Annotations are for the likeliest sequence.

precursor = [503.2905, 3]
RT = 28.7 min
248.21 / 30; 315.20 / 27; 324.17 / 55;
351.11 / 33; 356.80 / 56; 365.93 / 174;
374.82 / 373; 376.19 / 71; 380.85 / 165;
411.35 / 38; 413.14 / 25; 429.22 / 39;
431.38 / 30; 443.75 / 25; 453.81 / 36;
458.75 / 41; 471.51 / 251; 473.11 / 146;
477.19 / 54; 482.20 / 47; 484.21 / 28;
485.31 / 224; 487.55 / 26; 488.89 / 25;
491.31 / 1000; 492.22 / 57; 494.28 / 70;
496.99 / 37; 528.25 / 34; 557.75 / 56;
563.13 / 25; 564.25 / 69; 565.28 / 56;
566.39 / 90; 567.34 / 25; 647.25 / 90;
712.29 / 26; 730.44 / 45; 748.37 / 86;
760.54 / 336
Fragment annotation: y5-H2O++ 365.93 | y5++ 374.82 | y1 376.19 | b4++ 380.85 | b5++ 429.22 | y6++ 431.38 | b6++ 473.11 | y3 564.25 | b3 647.25 | y5 748.37 | b4 760.54
Sequence: (tmt)-C(cam)SK(ac)LPSSTK(tmt), high
PTMs: a TMT 6/10/11-plex tag on the N-terminus, carbamidomethylation on C1, acetylation on K3 and a TMT 6/10/11-plex tag on K9
Chemical formula: C59[13C]8H116N14[15N]2O20S
Monoisotopic mass: 1506.8482 Da
Cleavages seen: 5 of 8
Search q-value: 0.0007
Protein's organism: Homo sapiens
Residues whose order the peaks leave open: C1-K3, S7-T8

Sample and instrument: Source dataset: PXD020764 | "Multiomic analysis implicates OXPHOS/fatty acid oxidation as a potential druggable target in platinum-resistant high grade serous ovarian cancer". The sample was sourced from Homo sapiens. Paired high grade serous ovarian cancer cell lines taken from three patients before and after acquiring platinum resistance were treated with carboplatin (8 and 24 hours) or vehicle, in biological triplicate, and profiled by multiomics to find pathways linked to resistance. These runs are the acetylome of the cell lines, multiplexed as six TMT-10plex groups, each with a pooled bridge channel. Sample details: material: cells; health: high grade serous ovarian cancer; extract: acetyl-lysine peptide enrichment (acetylome); multiplexed conditions: cell line pairs (platinum-sensitive and resistant), carboplatin 8 h, 24 h or vehicle, plus bridge channel. The peptides result from digestion with trypsin. Setup: Orbitrap Fusion, CID. Fragments were measured at unit resolution, so match them within 0.5 m/z.